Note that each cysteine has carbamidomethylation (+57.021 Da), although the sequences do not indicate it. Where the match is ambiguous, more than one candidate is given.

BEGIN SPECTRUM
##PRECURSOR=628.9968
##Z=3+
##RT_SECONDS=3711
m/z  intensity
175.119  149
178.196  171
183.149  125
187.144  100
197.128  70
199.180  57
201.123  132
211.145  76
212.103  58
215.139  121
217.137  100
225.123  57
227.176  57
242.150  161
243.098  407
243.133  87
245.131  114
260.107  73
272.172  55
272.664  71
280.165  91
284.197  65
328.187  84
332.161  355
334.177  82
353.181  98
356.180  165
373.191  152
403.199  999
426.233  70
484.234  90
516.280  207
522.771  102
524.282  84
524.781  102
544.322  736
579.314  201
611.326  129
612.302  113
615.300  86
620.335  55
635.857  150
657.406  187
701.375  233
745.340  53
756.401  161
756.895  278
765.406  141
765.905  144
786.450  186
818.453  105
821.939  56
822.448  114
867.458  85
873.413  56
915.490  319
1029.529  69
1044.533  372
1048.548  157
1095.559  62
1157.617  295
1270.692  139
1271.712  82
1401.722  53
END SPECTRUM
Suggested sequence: [Acetyl]-AELQMLLEEEIPSGKR (secure, 99%)
Elemental formula: C81H137N21O28S; Precursor error: +1.2 ppm; Explained intensity: 60%; Backbone bonds with an ion: 11 of 15; Protein match: Abl interactor 1 (ABI1, Q8IZP0); Species: Homo sapiens; Neutral mass: 1883.969 Da
Peaks accounted for: y5 544.322, b2 243.098, y9 1044.533, y8 915.490, y10 1157.617, y13-NH3^2 756.895, y12^2 701.375, y10^2 579.314, y6 657.406, y7 786.450, b3 356.180, int(LQ) 242.150, y13-H2O^2 756.401, int(LQM) 373.191, y11^2 635.857, y1 175.119, y13^2 13C 765.905, y13^2 765.406, y11 1270.692, int(IP-CO) 183.149, int(EL-CO) 215.139, int(ML) 245.131, y9^2 522.771, int(ML-CO) 217.137, b4 484.234, int(EL) 243.133, a3 328.187, int(IP) 211.145, int(QM) 260.107, y5^2 272.664, int(EL-H2O) 225.123, int(LL-CO) 199.180, int(LL) 227.176, y14^2 821.939, y12 1401.722

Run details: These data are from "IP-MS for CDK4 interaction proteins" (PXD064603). The sample comes from Homo sapiens. Sample details: strain: HEK-293T; material: cells; genotype: Flag-CDK4 overexpression; treatment: anti-Flag immunoprecipitation; time: 48 h after transfection; extract: Flag M2-agarose pull-down, SDS-PAGE. Enzymatic digestion was performed using trypsin. Data were collected with HCD fragmentation on Orbitrap Fusion Lumos.